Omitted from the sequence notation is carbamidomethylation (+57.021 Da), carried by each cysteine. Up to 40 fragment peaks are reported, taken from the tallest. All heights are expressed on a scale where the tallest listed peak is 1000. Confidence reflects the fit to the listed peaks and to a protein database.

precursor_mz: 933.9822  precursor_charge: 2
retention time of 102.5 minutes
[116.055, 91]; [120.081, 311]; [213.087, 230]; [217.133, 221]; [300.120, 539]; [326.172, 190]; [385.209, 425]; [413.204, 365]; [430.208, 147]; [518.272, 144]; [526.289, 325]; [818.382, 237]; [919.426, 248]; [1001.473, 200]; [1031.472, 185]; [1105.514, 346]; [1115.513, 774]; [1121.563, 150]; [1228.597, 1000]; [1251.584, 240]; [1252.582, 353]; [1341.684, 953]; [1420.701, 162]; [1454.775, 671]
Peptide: SPDILLLNNDLFYSSR (probable, 90%)
Modified residues: none
Molecular formula: C84H131N21O27
Calculated monoisotopic mass: 1865.9523 Da
Backbone bonds with an ion: 6 of 15
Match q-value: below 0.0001
From protein: EF hand domain-containing protein (TGME49_216620, A0A125YJZ8)
Location: 1950-1965
Order not shown by the fragments: S1-D3, N9-R16
Ion assignments:
120.081	F immonium
213.087	internal PD
300.120	b3
326.172	internal PDI
385.209	a4
413.204	b4
526.289	b5
1001.473	y8
1115.513	y9
1228.597	y10
1341.684	y11
1454.775	y12

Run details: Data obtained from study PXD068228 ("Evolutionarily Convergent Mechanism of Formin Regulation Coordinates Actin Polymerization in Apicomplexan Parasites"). Origin (species): Toxoplasma gondii ME49. The sample: strain: ME49; extract: in-gel tryptic digest. The protein sample was treated with trypsin for digestion. The measurements were made on Orbitrap Eclipse.